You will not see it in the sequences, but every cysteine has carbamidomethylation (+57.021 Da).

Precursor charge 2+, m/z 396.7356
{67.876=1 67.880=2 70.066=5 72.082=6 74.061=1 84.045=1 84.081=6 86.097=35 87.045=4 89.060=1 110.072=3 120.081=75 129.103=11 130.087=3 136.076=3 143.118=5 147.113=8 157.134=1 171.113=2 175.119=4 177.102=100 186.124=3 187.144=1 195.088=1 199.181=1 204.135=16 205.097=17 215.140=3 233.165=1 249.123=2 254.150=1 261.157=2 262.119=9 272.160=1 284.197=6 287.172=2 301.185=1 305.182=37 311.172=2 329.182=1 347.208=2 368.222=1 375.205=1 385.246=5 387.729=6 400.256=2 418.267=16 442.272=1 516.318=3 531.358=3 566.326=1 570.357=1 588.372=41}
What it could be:
#1 GFGLITGK - 0.99
Modified residues: none
Formula: C37H61N9O10
Monoisotopic mass: 791.4541 Da
Explained intensity: 89%
Protein match: peptidylprolyl isomerase (Moca-cyp, Q8IGV4)
Order not shown by the fragments: none
Interpreted peaks: {"imm T": 74.061, "imm K-NH3": 84.081, "imm L/I": 86.097, "imm F": 120.081, "y1-H2O": 129.103, "y1-NH3": 130.087, "internal GL-CO": 143.118, "y1": 147.113, "internal GL": 171.113, "a2": 177.102, "y2-H2O": 186.124, "internal IT-CO": 187.144, "y2": 204.135, "b2": 205.097, "internal IT": 215.140, "internal ITG-H2O": 254.150, "b3": 262.119, "internal ITG": 272.160, "internal GLI": 284.197, "y3-H2O": 287.172, "y3": 305.182, "a4": 347.208, "y7^2+": 368.222, "b4": 375.205, "internal GLIT": 385.246, "precursor-H2O^2+": 387.729, "y4-H2O": 400.256, "y4": 418.267, "y6-H2O": 570.357, "y6": 588.372}

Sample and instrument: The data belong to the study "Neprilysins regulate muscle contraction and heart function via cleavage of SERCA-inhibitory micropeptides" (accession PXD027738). The sample was prepared from Drosophila melanogaster. The sample: material: third instar larvae; genotype: mef2-Gal4 > UAS-Nep4A::roGFP (muscle overexpression of GFP-tagged Nep4); treatment: bait: Nep4A::roGFP; extract: anti-GFP pull-down, on-bead tryptic digest. Enzyme: trypsin. Acquisition instrument: Q Exactive.